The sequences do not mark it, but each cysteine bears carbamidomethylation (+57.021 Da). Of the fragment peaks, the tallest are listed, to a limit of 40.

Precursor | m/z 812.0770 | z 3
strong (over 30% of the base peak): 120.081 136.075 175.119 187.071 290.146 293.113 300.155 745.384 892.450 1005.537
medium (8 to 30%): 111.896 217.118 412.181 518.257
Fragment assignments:
imm(F): 120.081
imm(Y): 136.075
y1: 175.119
b2: 187.071
y2: 290.146
YE internal: 293.113
b3: 300.155
PEAN internal: 412.181
y4: 518.257
y7: 745.384
y8: 892.450
y9: 1005.537
Peptide call: DAIYEVVDPEANIIFGAVIDDR - 0.90
Modified residues: none
Chemical formula: C109H168N26O37
Mass error: +1.1 ppm
Matched intensity: 93%
Bonds covered: 8 of 21
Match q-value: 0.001
Organism: Synechococcus elongatus
Termini: one end was not made by the enzyme
Order not fixed by the main ion series: D1-A2, Y4-I13, G16-V18, I19-D20

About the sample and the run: Species of origin: Synechococcus elongatus PCC 7942 = FACHB-805. The study examines how thylakoid membranes and photosynthetic complexes are formed in the cyanobacterium Synechococcus elongatus PCC 7942. Thylakoid biogenesis was modulated by light: cultures were grown 14 days under growth light or high light, then the high-light culture was moved to low light for 5 days. Thylakoid membrane proteomes were compared across these stages by label-free quantification. Recorded for this sample: strain: PCC 7942; material: isolated thylakoid membranes; genotype: wild type; medium: BG11; treatment: growth light (40 µmol photons m-2 s-1); time: 14 days. The enzyme used for digestion was trypsin. Spectrometer: Q Exactive.